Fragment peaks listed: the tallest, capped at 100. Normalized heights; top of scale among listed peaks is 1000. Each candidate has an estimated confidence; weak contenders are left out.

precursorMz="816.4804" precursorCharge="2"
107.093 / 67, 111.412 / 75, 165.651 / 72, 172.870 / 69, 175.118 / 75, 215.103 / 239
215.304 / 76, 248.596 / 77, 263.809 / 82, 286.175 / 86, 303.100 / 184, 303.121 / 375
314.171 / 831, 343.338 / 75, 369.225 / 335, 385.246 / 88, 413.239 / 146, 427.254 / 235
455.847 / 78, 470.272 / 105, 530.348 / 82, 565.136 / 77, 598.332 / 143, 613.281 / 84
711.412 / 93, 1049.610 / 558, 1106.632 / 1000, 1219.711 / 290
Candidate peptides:
* VDVVLGPIQLQTPPR (prob. 0.99)
Elemental formula: C74H126N20O21 | Precursor mass error: +3.4 ppm | Share of listed intensity explained: 74% | Backbone bonds with an ion: 10 of 14 | Source protein: Scavenger receptor cysteine-rich domain-containing protein DMBT1 (DMBT1, Q9UGM3) | Position in protein: 2393-2407 | Taxon: Homo sapiens
Ion assignments:
175.118,y1
215.103,b2
286.175,a3
314.171,b3
369.225,y3
385.246,a4
413.239,b4
427.254,internal DVVL
470.272,y4
598.332,y5
711.412,y6
1049.610,y9
1106.632,y10
1219.711,y11

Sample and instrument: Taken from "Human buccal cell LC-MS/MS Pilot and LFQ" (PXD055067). Material from Homo sapiens was analysed. Proteolysis: trypsin. Spectra were recorded on Q Exactive HF-X using HCD fragmentation.